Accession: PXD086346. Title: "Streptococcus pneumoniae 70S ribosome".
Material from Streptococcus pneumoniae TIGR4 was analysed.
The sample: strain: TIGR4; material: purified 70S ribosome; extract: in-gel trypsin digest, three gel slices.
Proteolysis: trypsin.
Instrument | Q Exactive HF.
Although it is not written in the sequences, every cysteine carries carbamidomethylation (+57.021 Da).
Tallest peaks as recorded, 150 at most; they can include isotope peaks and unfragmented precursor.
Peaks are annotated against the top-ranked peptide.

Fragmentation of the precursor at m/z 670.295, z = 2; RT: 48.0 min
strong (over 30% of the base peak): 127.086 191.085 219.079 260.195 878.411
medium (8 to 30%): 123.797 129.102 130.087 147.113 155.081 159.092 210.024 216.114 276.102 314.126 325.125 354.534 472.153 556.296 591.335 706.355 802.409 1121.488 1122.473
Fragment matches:
147.113  y1+
260.195  y2+
591.335  y5+
706.355  y6+
878.411  y8+
219.079  b2+
276.102  b3+
129.102  y1-H2O+
130.087  y1-NH3+
155.081  b2-CH4SO+
191.085  a2+
159.092  immonium W
Putative peptide: M(ox)AGWGDDTTEIK
Match probability: 99%
PTMs: oxidation on M1; Explained intensity: 71%; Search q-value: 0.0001; Source protein: Putative zinc metalloprotease SP_0263 (SP_0263, Q97SR2); Protein positions: 68-79; Organism: Streptococcus pneumoniae; Neutral mass: 1338.575 Da; Residues the ladder does not order: M1-A2, G5-D6, T8-E10